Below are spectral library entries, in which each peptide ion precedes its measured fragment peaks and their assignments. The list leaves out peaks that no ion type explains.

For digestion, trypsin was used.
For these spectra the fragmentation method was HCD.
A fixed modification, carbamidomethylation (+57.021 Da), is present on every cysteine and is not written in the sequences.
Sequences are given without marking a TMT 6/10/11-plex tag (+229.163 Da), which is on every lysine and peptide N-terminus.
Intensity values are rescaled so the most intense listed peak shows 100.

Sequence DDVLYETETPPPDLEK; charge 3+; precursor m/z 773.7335
* 136.075(42) <imm. Y>
* 167.117(5) <internal-PP-28>
* 185.091(11) <internal-PD-28>
* 195.112(6) <internal-PP>
* 213.086(23) <internal-PD>
* 230.169(23) <cleaved tag>
* 231.096(6) <internal-ET>
* 293.111(7) <internal-YE>
* 310.138(6) <internal-PPD>
* 345.195(5) <b1>
* 376.273(32) <y1>
* 407.190(4) <internal-PPPD>
* 415.742(23) <y5^2>
* 460.221(43) <b2>
* 464.268(84) <y6^2>
* 505.315(21) <y2>
* 512.794(21) <y7^2>
* 531.294(5) <a3>
* 559.288(48) <b3>
* 618.398(35) <y3>
* 644.377(12) <a4>
* 672.371(100) <b4>
* 733.424(23) <y4>
* 807.439(10) <a5>
* 830.475(63) <y5>
* 835.433(44) <b5>
* 927.527(50) <y6>
* 936.480(7) <a6>
* 964.475(39) <b6>
* 1024.580(26) <y7>
* 1047.512(12) <b7-18>
* 1065.519(10) <b7>
* 1194.564(9) <b8>
* 1277.598(5) <b9-18>
Reliability: high

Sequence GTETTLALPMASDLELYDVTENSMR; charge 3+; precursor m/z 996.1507
* 136.075(5) <imm. Y>
* 175.118(12) <y1>
* 201.104(18) <internal-PM-28>
* 229.099(18) <internal-PM>
* 230.169(6) <cleaved tag>
* 243.132(5) <internal-LE>
* 300.136(15) <internal-PMA>
* 342.180(9) <internal-LPM>
* 502.193(19) <internal-PMASD>
* 507.231(12) <y4>
* 517.278(8) <b3>
* 615.276(4) <internal-PMASDL>
* 618.325(9) <b4>
* 636.272(6) <y5>
* 691.377(5) <a5>
* 701.361(20) <b5-18>
* 719.372(45) <b5>
* 737.319(14) <y6>
* 804.460(9) <a6>
* 814.444(6) <b6-18>
* 832.454(45) <b6>
* 836.386(27) <y7>
* 875.497(7) <a7>
* 903.491(100) <b7>
* 951.412(22) <y8>
* 988.580(5) <a8>
* 1016.574(66) <b8>
* 1114.475(28) <y9>
* 1227.558(19) <y10>
* 1356.599(13) <y11>
* 1469.683(9) <y12>
* 1671.740(6) <y14>
Reliability: high

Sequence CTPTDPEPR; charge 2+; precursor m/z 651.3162
* 112.086(3) <imm. R-17>
* 158.091(4) <y1-17>
* 175.118(21) <y1>
* 199.106(3) <internal-TP>
* 227.101(5) <internal-PE>
* 230.169(19) <cleaved tag>
* 254.160(3) <y2-18>
* 255.144(33) <y2-17>
* 272.170(100) <y2>
* 314.133(3) <internal-PTD>
* 362.204(12) <a1>
* 390.198(27) <b1>
* 415.180(2) <internal-TPTD>
* 463.251(12) <a2>
* 481.236(3) <y4-17>
* 491.245(20) <b2>
* 498.264(98) <y4>
* 661.349(2) <a4>
* 689.344(5) <b4>
* 786.359(2) <b5-18>
* 804.370(57) <b5>
* 811.390(3) <y7>
* 912.434(2) <y8>
* 1002.470(3) <a7>
* 1030.464(4) <b7>
Reliability: high

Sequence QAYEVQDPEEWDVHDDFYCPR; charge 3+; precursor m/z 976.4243
* 110.070(53) <imm. H>
* 136.075(14) <imm. Y>
* 159.090(26) <imm. W>
* 175.118(14) <y1>
* 199.106(13) <internal-PE-28>
* 227.101(24) <internal-PE>
* 230.169(18) <cleaved tag>
* 244.091(9) <internal-QD>
* 253.092(10) <internal-HD>
* 255.144(16) <y2-17>
* 272.170(15) <y2>
* 330.232(9) <a1>
* 342.127(6) <internal-DPE>
* 356.143(20) <internal-PEE>
* 358.227(28) <b1>
* 368.118(6) <internal-HDD>
* 401.269(6) <a2>
* 415.173(6) <y3-17>
* 429.263(33) <b2>
* 432.200(8) <y3>
* 555.224(17) <y8^2>
* 564.330(7) <a3>
* 592.325(33) <b3>
* 595.262(10) <y4>
* 657.247(12) <internal-PEEWD>
* 693.372(15) <a4>
* 721.366(100) <b4>
* 742.329(51) <y5>
* 792.440(8) <a5>
* 820.434(44) <b5>
* 857.355(44) <y6>
* 948.492(23) <b6>
* 972.381(50) <y7>
* 1046.493(8) <b7-17>
* 1063.518(76) <b7>
* 1109.439(43) <y8>
* 1208.507(23) <y9>
* 1323.532(17) <y10>
* 1509.610(10) <y11>
Reliability: high

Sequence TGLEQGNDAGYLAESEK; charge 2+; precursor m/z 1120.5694
* 136.075(9) <imm. Y>
* 230.169(100) <cleaved tag>
* 303.221(11) <a1>
* 331.216(20) <b1>
* 376.273(43) <y1>
* 388.237(25) <b2>
* 473.326(23) <a3>
* 501.320(29) <b3>
* 505.315(16) <y2>
* 592.346(44) <y3>
* 602.367(16) <a4>
* 630.362(47) <b4>
* 721.388(24) <y4>
* 730.424(11) <a5>
* 758.419(24) <b5>
* 792.424(33) <y5>
* 815.440(10) <b6>
* 905.507(21) <y6>
* 929.482(12) <b7>
* 1044.508(51) <b8>
* 1068.570(8) <y7>
* 1112.062(16) <p-17^2>
* 1115.545(12) <b9>
* 1125.591(17) <y8>
* 1172.566(19) <b10>
* 1196.628(26) <y9>
* 1307.634(10) <a11>
* 1335.628(16) <b11>
* 1448.711(9) <b12>
* 1449.715(11) <b12 iso1>
* 1482.716(9) <y12>
* 1483.720(10) <y12 iso1>
Reliability: high